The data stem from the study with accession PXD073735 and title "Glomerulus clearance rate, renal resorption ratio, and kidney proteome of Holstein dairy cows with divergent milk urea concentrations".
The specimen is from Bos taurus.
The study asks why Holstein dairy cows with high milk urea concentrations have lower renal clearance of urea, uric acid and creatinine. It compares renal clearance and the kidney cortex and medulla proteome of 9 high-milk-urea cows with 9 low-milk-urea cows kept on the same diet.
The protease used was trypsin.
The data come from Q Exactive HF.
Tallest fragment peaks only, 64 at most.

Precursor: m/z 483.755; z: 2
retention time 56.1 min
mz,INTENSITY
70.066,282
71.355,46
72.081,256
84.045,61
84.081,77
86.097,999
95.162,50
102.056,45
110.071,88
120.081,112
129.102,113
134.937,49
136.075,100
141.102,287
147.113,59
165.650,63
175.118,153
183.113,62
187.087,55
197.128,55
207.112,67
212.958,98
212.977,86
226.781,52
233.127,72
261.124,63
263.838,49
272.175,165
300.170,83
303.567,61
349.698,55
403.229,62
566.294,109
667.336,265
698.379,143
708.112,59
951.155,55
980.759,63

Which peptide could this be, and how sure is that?
LWTYLDR (high)

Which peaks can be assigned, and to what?
86.097 (L/I immonium), 667.336 (y5), 272.175 (a2), 175.118 (y1), 566.294 (y4), 136.075 (Y immonium), 300.170 (b2), 403.229 (y3)

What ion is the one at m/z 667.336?
Ion: y5. m/z: 667.336. Corresponds to the last 5 residues (TYLDR), charge 1+.

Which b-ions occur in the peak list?
b2.

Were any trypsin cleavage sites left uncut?
Zero missed sites.

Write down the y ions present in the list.
y1, y3, y4 and y5.